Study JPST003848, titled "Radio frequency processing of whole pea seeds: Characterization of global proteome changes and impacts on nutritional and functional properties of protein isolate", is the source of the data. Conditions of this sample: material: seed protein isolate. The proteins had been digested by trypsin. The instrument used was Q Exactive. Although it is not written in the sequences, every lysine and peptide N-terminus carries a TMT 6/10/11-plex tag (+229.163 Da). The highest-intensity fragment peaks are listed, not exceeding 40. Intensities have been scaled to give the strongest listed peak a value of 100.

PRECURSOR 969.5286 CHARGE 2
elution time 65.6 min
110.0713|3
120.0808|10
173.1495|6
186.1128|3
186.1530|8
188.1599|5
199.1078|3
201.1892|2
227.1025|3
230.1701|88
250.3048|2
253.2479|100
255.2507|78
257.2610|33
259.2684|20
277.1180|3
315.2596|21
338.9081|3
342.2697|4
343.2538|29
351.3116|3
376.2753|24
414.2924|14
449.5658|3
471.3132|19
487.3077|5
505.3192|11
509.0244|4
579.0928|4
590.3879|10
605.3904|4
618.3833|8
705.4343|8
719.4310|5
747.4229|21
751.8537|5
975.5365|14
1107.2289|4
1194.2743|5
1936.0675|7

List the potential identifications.
IAGFELDEETVEK
ID confidence: 99%

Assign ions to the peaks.
whole tag at 230.1701, b1 at 343.2538, y1 at 376.2753, a1 at 315.2596, b5 at 747.4229, b3 at 471.3132, b2 at 414.2924, b7 at 975.5365, y2 at 505.3192, a4 at 590.3879, immonium F at 120.0808, b4 at 618.3833, y4 at 705.4343, y2-H2O at 487.3077, a5 at 719.4310

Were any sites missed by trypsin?
No site was missed.

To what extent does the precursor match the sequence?
Referenced to the computed m/z of 969.5272, the error is +1.4 ppm.

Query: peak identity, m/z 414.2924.
At m/z 414.2924: b2, corresponding to the first 2 residues (IA), charge 1+.

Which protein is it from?
Protein ROOT HAIR DEFECTIVE 3 homolog (KIW84_014648, A0A9D5GZD3, Pisum sativum), residues 507 to 519.